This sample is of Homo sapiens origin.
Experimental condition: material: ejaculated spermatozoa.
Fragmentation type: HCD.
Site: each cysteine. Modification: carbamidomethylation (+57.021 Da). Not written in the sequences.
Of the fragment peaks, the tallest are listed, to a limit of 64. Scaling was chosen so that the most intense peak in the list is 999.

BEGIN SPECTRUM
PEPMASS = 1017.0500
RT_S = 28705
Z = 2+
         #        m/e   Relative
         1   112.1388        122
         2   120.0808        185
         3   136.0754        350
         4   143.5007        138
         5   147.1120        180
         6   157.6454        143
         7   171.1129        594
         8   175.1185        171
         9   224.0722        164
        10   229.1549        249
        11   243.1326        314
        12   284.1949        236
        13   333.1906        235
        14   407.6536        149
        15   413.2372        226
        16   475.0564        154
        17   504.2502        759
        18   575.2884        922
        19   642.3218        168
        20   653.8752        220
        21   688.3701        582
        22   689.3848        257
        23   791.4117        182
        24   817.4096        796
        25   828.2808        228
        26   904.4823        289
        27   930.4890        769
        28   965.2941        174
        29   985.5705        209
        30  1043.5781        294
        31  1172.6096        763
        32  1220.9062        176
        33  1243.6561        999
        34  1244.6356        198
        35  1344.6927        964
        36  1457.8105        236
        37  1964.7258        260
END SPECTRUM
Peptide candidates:
1. AVLEYLTAEILELAGNASR | firm
Modified residues: none
Formula: C90H149N23O30
Precursor error: +0.7 ppm
Share of listed intensity explained: 73%
Protein match: Histone H2A type 1-A (H2AC1, Q96QV6)
Location: 54-72
Protein's organism: Homo sapiens
Marked peaks:
- immonium Y, 136.0754
- b2+, 171.1129
- y1+, 175.1185
- LE internal, 243.1326
- b3+, 284.1949
- y3+, 333.1906
- b4+, 413.2372
- y5+, 504.2502
- y6+, 575.2884
- y7+, 688.3701
- b6+, 689.3848
- y8+, 817.4096
- y9+, 930.4890
- y10+, 1043.5781
- y11+, 1172.6096
- y12+, 1243.6561
- y13+, 1344.6927
- y14+, 1457.8105